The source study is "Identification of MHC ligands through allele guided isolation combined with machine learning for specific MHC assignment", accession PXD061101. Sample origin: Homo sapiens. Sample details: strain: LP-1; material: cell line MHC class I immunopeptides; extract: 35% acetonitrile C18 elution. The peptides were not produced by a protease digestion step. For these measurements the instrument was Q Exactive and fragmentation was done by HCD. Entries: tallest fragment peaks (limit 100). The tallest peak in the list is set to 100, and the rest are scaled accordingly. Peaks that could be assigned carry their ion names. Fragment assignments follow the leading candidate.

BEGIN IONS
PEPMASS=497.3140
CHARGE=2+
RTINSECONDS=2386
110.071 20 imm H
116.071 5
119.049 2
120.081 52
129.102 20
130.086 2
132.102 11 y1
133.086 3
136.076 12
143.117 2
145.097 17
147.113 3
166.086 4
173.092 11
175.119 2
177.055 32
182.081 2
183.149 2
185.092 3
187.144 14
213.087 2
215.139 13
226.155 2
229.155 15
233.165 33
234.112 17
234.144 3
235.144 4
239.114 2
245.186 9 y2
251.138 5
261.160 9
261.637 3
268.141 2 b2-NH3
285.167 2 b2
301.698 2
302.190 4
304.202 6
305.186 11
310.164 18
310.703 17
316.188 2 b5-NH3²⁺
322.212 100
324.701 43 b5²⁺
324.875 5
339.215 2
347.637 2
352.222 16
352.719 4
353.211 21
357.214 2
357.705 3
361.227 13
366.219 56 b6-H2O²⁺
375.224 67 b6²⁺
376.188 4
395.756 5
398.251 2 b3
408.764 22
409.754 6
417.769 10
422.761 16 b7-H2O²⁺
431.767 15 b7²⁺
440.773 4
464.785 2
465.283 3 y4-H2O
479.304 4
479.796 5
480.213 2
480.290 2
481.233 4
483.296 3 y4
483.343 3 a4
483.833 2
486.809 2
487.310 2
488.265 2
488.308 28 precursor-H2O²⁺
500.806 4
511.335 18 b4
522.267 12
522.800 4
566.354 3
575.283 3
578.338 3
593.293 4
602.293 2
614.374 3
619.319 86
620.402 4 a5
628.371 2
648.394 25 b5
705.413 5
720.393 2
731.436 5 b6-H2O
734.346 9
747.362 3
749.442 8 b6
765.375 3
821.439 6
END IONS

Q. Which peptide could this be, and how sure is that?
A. QRILHTLL
ID confidence: 99%
Alternative assignments: n/a

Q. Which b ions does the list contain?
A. b2, b3, b4, b5, b6 and b7.

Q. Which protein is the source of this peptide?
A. Nuclear pore complex protein Nup93 (NUP93, Q8N1F7), residues 142 to 149.

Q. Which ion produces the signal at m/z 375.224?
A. m/z: 375.224 | Ion: b6²⁺ | Description: the first 6 residues (QRILHT), charge 2+